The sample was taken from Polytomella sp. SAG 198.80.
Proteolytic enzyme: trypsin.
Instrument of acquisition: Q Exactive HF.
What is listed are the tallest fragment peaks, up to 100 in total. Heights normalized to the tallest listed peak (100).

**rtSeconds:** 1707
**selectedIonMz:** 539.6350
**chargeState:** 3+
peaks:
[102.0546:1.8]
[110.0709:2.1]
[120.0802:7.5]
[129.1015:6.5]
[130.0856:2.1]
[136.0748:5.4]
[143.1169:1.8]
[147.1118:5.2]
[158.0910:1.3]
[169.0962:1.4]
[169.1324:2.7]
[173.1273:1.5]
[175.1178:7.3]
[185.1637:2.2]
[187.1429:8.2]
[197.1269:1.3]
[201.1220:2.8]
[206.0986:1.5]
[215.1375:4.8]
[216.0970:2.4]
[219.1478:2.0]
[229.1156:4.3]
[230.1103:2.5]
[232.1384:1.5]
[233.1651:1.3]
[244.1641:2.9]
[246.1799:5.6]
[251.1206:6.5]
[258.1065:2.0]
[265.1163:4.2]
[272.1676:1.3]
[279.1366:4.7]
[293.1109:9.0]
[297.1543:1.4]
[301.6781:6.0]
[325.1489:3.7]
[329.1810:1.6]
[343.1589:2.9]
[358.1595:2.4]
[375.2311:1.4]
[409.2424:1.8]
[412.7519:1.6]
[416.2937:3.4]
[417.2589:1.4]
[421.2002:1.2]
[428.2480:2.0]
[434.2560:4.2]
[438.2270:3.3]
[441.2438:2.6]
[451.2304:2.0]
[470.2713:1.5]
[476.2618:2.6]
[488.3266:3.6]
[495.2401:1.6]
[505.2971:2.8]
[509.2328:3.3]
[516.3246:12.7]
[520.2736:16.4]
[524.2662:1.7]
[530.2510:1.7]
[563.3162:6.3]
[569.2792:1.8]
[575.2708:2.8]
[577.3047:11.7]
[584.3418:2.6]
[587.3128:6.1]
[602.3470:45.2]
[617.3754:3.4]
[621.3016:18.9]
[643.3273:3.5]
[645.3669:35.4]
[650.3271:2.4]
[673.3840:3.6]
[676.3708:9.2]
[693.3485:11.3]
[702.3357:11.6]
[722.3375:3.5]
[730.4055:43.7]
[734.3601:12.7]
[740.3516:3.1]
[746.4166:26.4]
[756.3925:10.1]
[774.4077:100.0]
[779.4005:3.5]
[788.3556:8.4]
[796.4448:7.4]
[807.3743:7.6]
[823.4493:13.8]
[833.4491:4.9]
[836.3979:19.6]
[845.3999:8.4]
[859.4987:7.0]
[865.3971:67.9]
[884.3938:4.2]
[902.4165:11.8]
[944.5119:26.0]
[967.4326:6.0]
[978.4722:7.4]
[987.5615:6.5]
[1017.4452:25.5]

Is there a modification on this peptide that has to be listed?
The answer is no.

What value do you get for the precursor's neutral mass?
In daltons, 1615.883, from (m/z − 1.00728) × 3.

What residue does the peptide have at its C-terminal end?
Lysine (K).

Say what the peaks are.
102.0546 is E immonium, 120.0802 is F immonium, 129.1015 is y(1)-H2O, 130.0856 is y(1)-NH3, 147.1118 is y(1), 297.1543 is internal GAPA, 301.6781 is y(6)^2, 343.1589 is internal PASS, 358.1595 is internal VEE, 417.2589 is b(3), 434.2560 is y(4), 505.2971 is y(5), 516.3246 is b(4), 584.3418 is y(6)-H2O, 602.3470 is y(6), 617.3754 is a(5), 645.3669 is b(5), 673.3840 is y(7), 730.4055 is y(8), 746.4166 is a(6), 756.3925 is b(6)-H2O, 774.4077 is b(6), 944.5119 is b(8)

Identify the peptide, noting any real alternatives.
RIFVEELGAPASSIK (0.99)

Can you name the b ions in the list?
b3, b4, b5, b6 and b8.

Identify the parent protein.
Phosphoglucomutase (A6XGS3, Polytomella parva), residues 119 to 133.